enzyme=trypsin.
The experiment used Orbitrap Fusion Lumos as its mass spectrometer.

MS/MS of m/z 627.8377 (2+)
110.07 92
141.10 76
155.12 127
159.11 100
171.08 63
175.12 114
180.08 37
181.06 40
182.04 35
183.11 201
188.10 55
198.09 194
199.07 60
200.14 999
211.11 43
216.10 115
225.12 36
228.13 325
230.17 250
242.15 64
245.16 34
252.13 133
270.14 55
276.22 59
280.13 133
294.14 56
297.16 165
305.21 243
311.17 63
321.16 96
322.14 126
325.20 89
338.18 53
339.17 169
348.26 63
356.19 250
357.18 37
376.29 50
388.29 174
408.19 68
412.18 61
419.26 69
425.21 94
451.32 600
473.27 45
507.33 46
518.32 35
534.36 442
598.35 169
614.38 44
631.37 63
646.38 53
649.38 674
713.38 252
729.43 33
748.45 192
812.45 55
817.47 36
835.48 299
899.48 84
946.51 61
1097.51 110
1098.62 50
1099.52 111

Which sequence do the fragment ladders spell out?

Precursor m/z = 627.8377, charge = 2+, neutral mass = 1253.661 Da.

y ions in order from the C-terminus, measured from water plus a proton (19.018):
y1 451.32: +432.30 = K(+304.21)
y2 598.35: +147.03 = M(+15.99)
y3 713.38: +115.03 = D
y4 812.45: +99.07 = V
y5 899.48: +87.03 = S
Remaining mass between the last y ion and MH+: 355.19 = an open gap

b series, N-terminal end first, starting from the mass of a proton (1.007):
b2 228.13: +227.12 = possibly A + R, or L/I + N, or Q + V
b3 356.19: +128.06 = Q

So far the sequence reads <gap 227.12>QSVDM[Oxidation]K[TMTpro], with masses in place of the unread parts.

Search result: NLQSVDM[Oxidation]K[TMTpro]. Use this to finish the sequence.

The gap of 227.12 is NL, calculated 227.127.
Total: 1253.661 Da calculated, 1253.661 Da from the precursor.

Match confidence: 99%
Peaks accounted for: a2 200.14 | y3-CH4SO 649.38 | y1 451.32 | y2-CH4SO 534.36 | b2 228.13 | y5-CH4SO 835.48 | y3 713.38 | b3 356.19 | whole tag 305.21 | y4-CH4SO 748.45 | b3-NH3 339.17 | y2 598.35 | b4-H2O 425.21 | y5 899.48 | y4 812.45 | b3-H2O 338.18 | b2-NH3 211.11